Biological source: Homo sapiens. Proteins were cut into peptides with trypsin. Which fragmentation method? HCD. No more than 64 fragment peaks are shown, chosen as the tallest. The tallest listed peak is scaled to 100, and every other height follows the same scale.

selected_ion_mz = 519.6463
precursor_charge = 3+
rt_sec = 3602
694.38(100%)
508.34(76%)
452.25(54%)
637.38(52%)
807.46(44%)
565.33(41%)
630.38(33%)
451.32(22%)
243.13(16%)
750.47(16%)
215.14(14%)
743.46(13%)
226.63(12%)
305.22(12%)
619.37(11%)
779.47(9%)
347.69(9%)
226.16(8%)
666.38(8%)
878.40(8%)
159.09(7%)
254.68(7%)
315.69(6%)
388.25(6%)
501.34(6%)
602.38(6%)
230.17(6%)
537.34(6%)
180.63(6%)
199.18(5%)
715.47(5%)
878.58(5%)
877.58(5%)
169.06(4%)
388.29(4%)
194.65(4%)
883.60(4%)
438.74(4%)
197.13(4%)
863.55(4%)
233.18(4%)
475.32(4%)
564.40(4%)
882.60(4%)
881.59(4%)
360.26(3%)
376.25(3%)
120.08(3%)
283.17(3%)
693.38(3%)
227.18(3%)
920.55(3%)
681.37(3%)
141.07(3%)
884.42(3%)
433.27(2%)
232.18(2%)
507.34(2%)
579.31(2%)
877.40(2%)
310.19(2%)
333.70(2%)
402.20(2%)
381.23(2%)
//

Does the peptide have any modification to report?
Yes, as follows: a TMTpro tag on the N-terminus, oxidation on M1 and a TMTpro tag on K8.

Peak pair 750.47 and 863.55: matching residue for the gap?
Measured gap 113.08 versus residue mass 113.08: a match to leucine or isoleucine (L/I).

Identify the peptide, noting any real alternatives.
1) [TMTpro]-M[Oxidation]LEILEGK[TMTpro], very high

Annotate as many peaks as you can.
IL-28 internal (199.18) | LE-28 internal (215.14) | y1^2 (226.16) | IL internal (227.18) | LE internal (243.13) | y2^2 (254.68) | intact tag (305.22) | y3-18^2 (310.19) | y1 (451.32) | b1 (452.25) | b2-64 (501.34) | y2 (508.34) | a2 (537.34) | b2 (565.33) | y3-18 (619.37) | b3-64 (630.38) | y3 (637.38) | a3 (666.38) | b3 (694.38) | b4-64 (743.46) | y4 (750.47) | a4 (779.47) | b4 (807.46) | y5 (863.55) | b5 (920.55)

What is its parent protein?
Eukaryotic translation initiation factor 4 gamma 2 (EIF4G2, P78344), residues 715 to 722.

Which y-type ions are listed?
y1, y2, y3, y4 and y5.